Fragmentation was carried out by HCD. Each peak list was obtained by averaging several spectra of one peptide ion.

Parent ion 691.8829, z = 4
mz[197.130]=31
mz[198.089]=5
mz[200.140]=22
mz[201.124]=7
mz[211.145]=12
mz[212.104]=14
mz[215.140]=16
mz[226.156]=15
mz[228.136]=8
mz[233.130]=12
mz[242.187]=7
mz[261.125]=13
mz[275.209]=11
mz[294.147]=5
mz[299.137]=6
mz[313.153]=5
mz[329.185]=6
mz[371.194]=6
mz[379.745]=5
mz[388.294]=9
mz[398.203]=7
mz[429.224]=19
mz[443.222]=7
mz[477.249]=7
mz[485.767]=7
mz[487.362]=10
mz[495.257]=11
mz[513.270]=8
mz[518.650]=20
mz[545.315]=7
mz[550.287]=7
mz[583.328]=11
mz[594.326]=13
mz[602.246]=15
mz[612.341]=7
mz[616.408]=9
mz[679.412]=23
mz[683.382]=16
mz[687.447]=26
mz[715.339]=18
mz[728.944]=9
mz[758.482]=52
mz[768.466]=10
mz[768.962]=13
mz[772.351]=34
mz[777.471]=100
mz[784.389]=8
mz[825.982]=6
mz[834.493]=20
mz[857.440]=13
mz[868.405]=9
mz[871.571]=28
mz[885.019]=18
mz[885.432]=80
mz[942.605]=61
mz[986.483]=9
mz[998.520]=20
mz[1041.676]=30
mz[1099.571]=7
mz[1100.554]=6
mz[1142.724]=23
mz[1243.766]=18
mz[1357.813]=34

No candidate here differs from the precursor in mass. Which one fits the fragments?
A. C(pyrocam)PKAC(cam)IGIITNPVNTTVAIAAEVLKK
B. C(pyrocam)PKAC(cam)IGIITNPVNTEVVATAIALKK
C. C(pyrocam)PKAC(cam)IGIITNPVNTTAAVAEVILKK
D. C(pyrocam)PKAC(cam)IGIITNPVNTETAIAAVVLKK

Option A. The number of matched b and y ions is 19 for A, 11 for B, 12 for C and 12 for D.

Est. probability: 99%
Assigned peaks: 275.209 y2 | 388.294 y3 | 487.362 y4 | 616.408 y5 | 687.447 y6 | 758.482 y7 | 379.745 y7^2+ | 871.571 y8 | 942.605 y9 | 1041.676 y10 | 1142.724 y11 | 1243.766 y12 | 1357.813 y13 | 679.412 y13^2+ | 728.944 y14^2+ | 777.471 y15^2+ | 518.650 y15^3+ | 834.493 y16^2+ | 885.019 y17^2+ | 768.466 y15-18^2+ | 768.962 y15-17^2+ | 825.982 y16-17^2+ | 197.130 internal PV | 200.140 internal KA | 201.124 internal TV | 212.104 internal NP | 215.140 internal IT | 226.156 internal PK | 242.187 internal LK | 313.153 internal TNP | 329.185 internal ITN | 371.194 internal AAEV | 513.270 internal PVNTT | 612.341 internal PVNTTV